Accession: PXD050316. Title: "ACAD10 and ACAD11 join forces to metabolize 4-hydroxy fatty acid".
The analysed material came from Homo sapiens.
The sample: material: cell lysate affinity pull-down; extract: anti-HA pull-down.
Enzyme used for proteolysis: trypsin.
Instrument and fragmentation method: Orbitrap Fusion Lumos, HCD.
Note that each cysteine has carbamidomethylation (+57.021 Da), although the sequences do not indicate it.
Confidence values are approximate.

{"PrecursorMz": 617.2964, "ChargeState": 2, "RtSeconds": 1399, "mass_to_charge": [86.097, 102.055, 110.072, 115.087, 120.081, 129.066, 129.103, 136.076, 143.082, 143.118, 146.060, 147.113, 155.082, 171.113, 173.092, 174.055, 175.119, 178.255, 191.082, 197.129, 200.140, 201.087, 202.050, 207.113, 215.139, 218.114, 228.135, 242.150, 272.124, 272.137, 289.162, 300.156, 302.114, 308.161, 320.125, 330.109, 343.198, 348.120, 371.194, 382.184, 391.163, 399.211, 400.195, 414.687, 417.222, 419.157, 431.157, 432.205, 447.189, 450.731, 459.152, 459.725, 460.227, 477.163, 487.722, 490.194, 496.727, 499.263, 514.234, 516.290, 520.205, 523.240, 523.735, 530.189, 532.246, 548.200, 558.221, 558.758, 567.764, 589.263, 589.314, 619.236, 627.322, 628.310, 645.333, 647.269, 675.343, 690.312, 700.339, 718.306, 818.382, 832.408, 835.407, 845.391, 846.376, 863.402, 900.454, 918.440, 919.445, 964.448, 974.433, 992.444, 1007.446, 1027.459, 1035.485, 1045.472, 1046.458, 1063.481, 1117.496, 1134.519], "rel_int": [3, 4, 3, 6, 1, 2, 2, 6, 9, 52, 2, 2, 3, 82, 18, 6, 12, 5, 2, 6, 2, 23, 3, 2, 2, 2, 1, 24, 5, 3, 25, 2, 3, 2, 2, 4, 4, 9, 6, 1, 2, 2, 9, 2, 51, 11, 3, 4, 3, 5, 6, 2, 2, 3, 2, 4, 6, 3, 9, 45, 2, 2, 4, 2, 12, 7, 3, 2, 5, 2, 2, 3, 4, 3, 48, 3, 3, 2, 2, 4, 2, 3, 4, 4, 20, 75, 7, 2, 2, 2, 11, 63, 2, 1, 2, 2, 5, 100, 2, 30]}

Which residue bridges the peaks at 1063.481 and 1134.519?
The gap amounts to 71.038; the matching residue is alanine (A) at residue mass 71.037.

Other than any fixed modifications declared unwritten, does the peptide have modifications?
Yes, namely dioxidation on W5.

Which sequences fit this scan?
VAAEW[Dioxidation]EVQNR - fairly high, 90%

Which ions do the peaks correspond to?
mz,ion
175.119,y1
289.162,y2
417.222,y3
516.290,y4
645.333,y5
863.402,y6
432.205,y6^2
992.444,y7
496.727,y7^2
1063.481,y8
532.246,y8^2
1134.519,y9
567.764,y9^2
171.113,b2
242.150,b3
371.194,b4
589.263,b5
718.306,b6
272.137,y2-NH3
399.211,y3-H2O
400.195,y3-NH3
499.263,y4-NH3
627.322,y5-H2O
628.310,y5-NH3
845.391,y6-H2O
846.376,y6-NH3
974.433,y7-H2O
487.722,y7-H2O^2
1045.472,y8-H2O
1046.458,y8-NH3
523.240,y8-H2O^2
523.735,y8-NH3^2
1117.496,y9-NH3
558.758,y9-H2O^2
143.118,a2
343.198,a4
690.312,a6
115.087,AA-CO internal
143.082,AA internal
173.092,AE-CO internal
200.140,VQ-CO internal
201.087,AE internal
228.135,VQ internal
272.124,AAE internal
320.125,EW[Dioxidation]-CO internal
330.109,EW[Dioxidation]-H2O internal
348.120,EW[Dioxidation] internal
419.157,AEW[Dioxidation] internal
447.189,W[Dioxidation]EV internal
459.152,EW[Dioxidation]E-H2O internal
477.163,EW[Dioxidation]E internal
490.194,AAEW[Dioxidation] internal
548.200,AEW[Dioxidation]E internal
102.055,imm. E